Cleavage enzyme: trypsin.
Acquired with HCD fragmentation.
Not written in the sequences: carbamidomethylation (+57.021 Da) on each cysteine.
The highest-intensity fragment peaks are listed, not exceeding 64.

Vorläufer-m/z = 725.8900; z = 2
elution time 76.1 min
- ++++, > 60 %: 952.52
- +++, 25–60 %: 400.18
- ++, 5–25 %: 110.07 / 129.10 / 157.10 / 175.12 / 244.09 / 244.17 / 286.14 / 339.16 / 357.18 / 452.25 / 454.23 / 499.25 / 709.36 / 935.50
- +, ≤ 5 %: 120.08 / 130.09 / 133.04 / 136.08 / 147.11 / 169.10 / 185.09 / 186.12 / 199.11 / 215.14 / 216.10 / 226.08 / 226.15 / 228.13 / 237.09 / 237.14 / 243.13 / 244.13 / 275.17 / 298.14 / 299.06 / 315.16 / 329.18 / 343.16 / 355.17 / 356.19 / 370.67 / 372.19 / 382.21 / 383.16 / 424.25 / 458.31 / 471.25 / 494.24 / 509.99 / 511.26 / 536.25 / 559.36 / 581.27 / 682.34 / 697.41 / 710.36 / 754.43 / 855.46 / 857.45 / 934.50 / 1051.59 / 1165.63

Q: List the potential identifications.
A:
#1 [+43.0058]-IENVPTGPNNKPK 0.99

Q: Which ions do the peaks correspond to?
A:
| m/z | ion |
|---|---|
| 129.10 | a1 |
| 130.09 | y1-NH3 |
| 147.11 | y1 |
| 157.10 | b1 |
| 199.11 | int. PT |
| 216.10 | int. EN-CO |
| 226.08 | int. EN-H2O |
| 226.15 | y2-H2O |
| 244.09 | int. EN |
| 244.17 | y2 |
| 286.14 | b2 |
| 343.16 | int. ENV |
| 372.19 | a3 |
| 383.16 | b3-NH3 |
| 400.18 | b3 |
| 471.25 | a4 |
| 499.25 | b4 |
| 581.27 | int. PTGPNN |
| 697.41 | y6 |
| 754.43 | y7 |
| 855.46 | y8 |
| 934.50 | y9-H2O |
| 935.50 | y9-NH3 |
| 952.52 | y9 |
| 1051.59 | y10 |
| 1165.63 | y11 |